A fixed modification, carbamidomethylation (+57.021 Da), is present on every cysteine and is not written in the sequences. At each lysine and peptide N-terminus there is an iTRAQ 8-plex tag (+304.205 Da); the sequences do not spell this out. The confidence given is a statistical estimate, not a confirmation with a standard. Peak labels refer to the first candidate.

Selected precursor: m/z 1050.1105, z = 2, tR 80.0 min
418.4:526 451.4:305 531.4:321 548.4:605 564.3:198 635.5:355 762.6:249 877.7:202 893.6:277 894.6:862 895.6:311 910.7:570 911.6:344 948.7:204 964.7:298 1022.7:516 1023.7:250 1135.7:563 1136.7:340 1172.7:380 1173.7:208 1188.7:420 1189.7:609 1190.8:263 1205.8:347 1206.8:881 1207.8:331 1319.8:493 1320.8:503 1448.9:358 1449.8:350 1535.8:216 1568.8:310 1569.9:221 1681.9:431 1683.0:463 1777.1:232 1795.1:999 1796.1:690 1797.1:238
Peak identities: {"y1": 451.4, "y2": 564.3, "y5": 893.6, "y6": 964.7, "y8": 1205.8, "y9": 1320.8, "y11": 1568.8, "y12": 1681.9, "b1": 418.4, "b2": 531.4, "b5": 894.6, "b6": 1022.7, "b7": 1135.7, "b8": 1206.8, "b9": 1319.8, "b10": 1448.9, "b11": 1535.8, "b8-NH3": 1189.7, "y4-H2O or b4-NH3": 762.6, "b8-H2O or y8-NH3": 1188.7, "b5 13C": 895.6, "b6 13C": 1023.7, "b7 13C": 1136.7, "b8-NH3 13C": 1190.8, "b8 13C": 1207.8, "b10 13C": 1449.8, "y11 13C": 1569.9, "y12 13C": 1683.0}
Best hit: ILTFDQLALESP[+15.9949]K
Reliability: high, 90%
Competing matches: none found
Mods: oxidation on P12 | Precursor mass error: -3.4 ppm | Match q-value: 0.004 | Residues whose order the peaks leave open: T3-F4

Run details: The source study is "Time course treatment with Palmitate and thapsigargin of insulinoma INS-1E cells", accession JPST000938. Sample: Rattus rattus. Recorded for this sample: material: INS-1E insulinoma cells; strain: INS-1E. Enzyme: trypsin. The measurements used LTQ Orbitrap Velos as the mass spectrometer and CID for fragmentation. Fragment tolerance: 0.5 m/z.